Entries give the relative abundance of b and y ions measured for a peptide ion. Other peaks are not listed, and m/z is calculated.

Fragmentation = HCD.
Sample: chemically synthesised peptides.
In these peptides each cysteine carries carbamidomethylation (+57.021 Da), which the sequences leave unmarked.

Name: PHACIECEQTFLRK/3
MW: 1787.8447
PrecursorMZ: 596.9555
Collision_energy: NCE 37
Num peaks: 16
147.113 58 y1
235.119 100 b2
303.214 21 y2
306.156 23 b3
354.660 10 b6^2
416.298 29 y3
466.187 49 b4
563.366 43 y4
579.271 36 b5
664.414 80 y5
708.313 50 b6
792.473 41 y6
868.344 11 b7
921.515 24 y7
1081.546 19 y8
1210.589 16 y9

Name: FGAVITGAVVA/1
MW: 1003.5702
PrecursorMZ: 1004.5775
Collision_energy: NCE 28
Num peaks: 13
189.123 2 y2
205.097 2 b2
276.134 18 b3
288.192 2 y3
375.203 49 b4
488.287 30 b5
517.298 16 y6
589.334 25 b6
630.382 5 y7
646.356 18 b7
717.393 100 b8
816.461 88 b9
915.530 26 b10

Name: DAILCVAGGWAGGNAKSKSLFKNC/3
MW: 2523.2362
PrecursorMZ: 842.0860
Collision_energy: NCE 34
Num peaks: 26
179.048 50 y1
187.071 42 b2
293.091 23 y2
300.155 100 b3
413.239 19 b4
421.186 31 y3
568.255 14 y4
573.270 7 b5
672.339 2 b6
677.351 2 y12^2
681.339 5 y5
705.862 8 y13^2
741.380 10 y14^2
768.371 8 y6
834.420 6 y15^2
862.930 7 y16^2
878.944 3 b18^2
891.441 22 y17^2
896.466 5 y7
926.960 30 y18^2
976.494 16 y19^2
983.498 7 y8
1056.509 15 y20^2
1111.593 4 y9
1113.051 7 y21^2
1410.716 3 y13

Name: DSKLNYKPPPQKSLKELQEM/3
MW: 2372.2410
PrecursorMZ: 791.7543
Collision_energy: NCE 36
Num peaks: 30
150.058 97 y1
203.066 18 b2
279.101 14 y2
331.161 41 b3
407.159 13 y3
425.227 3 b7^2
444.245 100 b4
473.753 19 b8^2
522.280 4 b9^2
558.288 36 b5
665.855 14 y11^2
698.883 7 b12^2
714.382 51 y12^2
721.352 38 b6
742.399 14 b13^2
762.908 63 y13^2
777.381 14 y6
826.956 15 y14^2
849.446 31 b7
908.487 11 y15^2
927.510 6 b16^2
946.499 10 b8
965.509 10 y16^2
977.497 16 y8
984.052 7 b17^2
1022.051 9 y17^2
1105.592 15 y9
1330.703 12 y11
1427.756 11 y12
1524.809 8 y13

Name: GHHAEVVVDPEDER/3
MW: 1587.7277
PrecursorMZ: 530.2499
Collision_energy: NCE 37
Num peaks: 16
175.119 32 y1
195.088 6 b2
304.162 51 y2
316.151 14 b6^2
323.146 29 y5^2
332.147 8 b3
365.685 6 b7^2
403.184 10 b4
419.188 13 y3
532.226 25 b5
548.231 13 y4
631.295 47 b6
645.284 100 y5
730.363 20 b7
760.311 13 y6
859.379 10 y7

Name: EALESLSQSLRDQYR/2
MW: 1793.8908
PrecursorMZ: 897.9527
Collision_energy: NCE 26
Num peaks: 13
175.119 28 y1
201.087 5 b2
314.171 9 b3
338.182 4 y2
466.241 100 y3
530.246 5 b5
581.268 12 y4
643.330 4 b6
676.849 52 y11^2
833.431 62 y14^2
1214.638 11 b11
1329.664 58 b12
1620.786 9 b14

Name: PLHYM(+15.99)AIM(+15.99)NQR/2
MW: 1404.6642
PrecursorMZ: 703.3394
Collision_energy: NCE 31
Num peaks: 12
175.119 16 y1
211.144 5 b2
348.203 43 b3
417.220 6 y3
564.256 5 y4
598.271 100 y9^2
654.813 8 y10^2
658.302 7 b5
677.340 6 y5
748.377 18 y6
895.412 27 y7
1058.476 44 y8

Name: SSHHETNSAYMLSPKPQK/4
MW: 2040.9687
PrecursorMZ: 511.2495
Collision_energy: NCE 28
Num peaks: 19
147.113 80 y1
225.098 25 b4^2
299.190 30 y5^2
340.143 25 b6^2
342.706 27 y6^2
372.224 70 y3
397.165 33 b7^2
440.681 71 b8^2
464.768 34 y8^2
476.199 56 b9^2
546.299 100 y9^2
557.731 96 b10^2
581.818 29 y10^2
597.372 76 y5
625.334 67 y11^2
652.320 25 y17^3
684.404 94 y6
797.488 57 y7
951.391 37 b9

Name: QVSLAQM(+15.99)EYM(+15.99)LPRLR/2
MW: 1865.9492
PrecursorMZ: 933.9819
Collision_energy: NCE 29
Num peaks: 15
175.119 100 y1
228.134 53 b2
288.203 23 y2
315.166 35 b3
428.250 9 b4
482.773 9 y7^2
499.287 23 b5
541.357 40 y4
654.441 20 y5
684.842 7 y10^2
774.381 8 b7
820.418 26 y13^2
964.540 33 y7
1093.582 9 y8
1240.618 11 y9